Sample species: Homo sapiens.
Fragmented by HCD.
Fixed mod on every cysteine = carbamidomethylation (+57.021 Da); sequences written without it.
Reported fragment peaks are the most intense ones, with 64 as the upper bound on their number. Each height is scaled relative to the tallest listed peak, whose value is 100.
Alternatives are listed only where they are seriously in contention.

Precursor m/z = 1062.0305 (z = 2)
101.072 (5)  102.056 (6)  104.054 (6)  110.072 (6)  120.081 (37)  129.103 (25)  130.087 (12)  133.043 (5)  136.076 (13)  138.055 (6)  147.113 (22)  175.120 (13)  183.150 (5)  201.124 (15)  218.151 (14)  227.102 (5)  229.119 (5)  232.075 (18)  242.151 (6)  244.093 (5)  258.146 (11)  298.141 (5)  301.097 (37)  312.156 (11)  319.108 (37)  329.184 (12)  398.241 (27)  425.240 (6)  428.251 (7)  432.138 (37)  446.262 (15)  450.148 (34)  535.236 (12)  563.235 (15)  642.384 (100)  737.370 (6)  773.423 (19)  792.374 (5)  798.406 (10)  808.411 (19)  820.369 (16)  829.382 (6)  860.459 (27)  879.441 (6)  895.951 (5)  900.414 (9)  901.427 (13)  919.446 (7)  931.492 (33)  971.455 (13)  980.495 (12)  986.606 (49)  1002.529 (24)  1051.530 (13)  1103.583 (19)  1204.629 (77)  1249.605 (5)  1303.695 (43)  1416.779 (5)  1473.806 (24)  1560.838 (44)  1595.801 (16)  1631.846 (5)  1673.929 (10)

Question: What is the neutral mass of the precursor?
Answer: 2122.046 Da [(m/z − 1.00728) × 2].

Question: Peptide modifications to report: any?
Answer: No modifications to list.

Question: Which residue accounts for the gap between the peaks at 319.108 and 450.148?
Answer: The separation is 131.040, consistent with methionine (M) at residue mass 131.040.

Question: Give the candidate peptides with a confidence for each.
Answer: CASMISGLVTTAASMPVDIAK [99%]

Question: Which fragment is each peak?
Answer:
  104.054 immonium M
  129.103 y1-H2O
  130.087 y1-NH3
  133.043 a1
  147.113 y1
  201.124 y2-NH3
  218.151 y2
  229.119 internal-DI
  232.075 b2
  258.146 internal-ISG
  301.097 b3-H2O
  312.156 internal-PVD
  319.108 b3
  425.240 internal-PVDI
  428.251 y4-H2O
  432.138 b4-H2O
  446.262 y4
  450.148 b4
  535.236 a5
  563.235 b5
  642.384 y6
  773.423 y7
  792.374 a8
  820.369 b8
  860.459 y8
  901.427 b9-H2O
  919.446 b9
  931.492 y9
  1002.529 y10
  1103.583 y11
  1204.629 y12
  1303.695 y13
  1416.779 y14
  1473.806 y15
  1560.838 y16
  1673.929 y17

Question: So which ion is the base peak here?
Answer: Peak m/z 642.384 -> y6: the last 6 residues (PVDIAK), charge 1+.

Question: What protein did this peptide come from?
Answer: Mitochondrial 2-oxoglutarate/malate carrier protein (SLC25A11, Q02978), residues 224 to 244.